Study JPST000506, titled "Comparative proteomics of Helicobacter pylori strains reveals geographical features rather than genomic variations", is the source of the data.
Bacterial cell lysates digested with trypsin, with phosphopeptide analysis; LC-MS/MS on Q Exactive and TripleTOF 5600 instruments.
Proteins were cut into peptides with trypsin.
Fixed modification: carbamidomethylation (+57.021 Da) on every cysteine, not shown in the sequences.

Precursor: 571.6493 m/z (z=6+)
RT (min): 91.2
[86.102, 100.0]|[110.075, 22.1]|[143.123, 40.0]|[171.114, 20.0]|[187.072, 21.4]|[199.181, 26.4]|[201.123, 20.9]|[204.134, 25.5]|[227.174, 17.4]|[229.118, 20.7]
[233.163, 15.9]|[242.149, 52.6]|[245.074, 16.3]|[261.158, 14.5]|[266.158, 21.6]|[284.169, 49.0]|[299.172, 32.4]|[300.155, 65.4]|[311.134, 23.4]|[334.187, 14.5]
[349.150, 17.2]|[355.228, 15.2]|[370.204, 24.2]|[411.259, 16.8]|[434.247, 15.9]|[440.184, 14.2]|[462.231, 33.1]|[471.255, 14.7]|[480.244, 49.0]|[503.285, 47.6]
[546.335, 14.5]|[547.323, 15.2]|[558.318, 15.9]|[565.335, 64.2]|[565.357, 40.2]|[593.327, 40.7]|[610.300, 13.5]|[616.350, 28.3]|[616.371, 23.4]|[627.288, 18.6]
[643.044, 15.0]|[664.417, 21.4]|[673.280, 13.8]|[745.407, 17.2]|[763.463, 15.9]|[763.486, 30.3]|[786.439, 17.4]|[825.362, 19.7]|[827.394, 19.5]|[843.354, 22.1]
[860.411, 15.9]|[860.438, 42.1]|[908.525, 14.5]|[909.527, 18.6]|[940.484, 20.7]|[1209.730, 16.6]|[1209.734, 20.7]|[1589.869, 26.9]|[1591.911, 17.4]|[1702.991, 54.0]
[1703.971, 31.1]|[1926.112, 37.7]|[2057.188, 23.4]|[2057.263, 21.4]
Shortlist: {"GIQAQETDLGELIIQLINEHPVHIVVPAIHK": "90%"}
Modified residues: none | Precursor error: -10.4 ppm | Share of listed intensity explained: 37% | Stretches of unproven order: G1-I2, Q5-I13, I14-Q15, N18-H20, P21-I24, P27-I29, H30-K31
Ion assignments: 171.114 [b_2], 266.158 [y_2-H2O], 284.169 [y_2], 299.172 [b_3], 300.155 [int LGE], 334.187 [int HPV], 370.204 [b_4], 480.244 [b_5-H2O], 546.335 [int PVHIV], 565.335 [y_5], 664.417 [y_6], 763.486 [y_7], 786.439 [y_14-H2O++], 825.362 [b_8-H2O], 908.525 [y_16++], 1209.734 [y_11], 1589.869 [y_14], 1702.991 [y_15], 1926.112 [y_17-H2O], 2057.188 [y_18]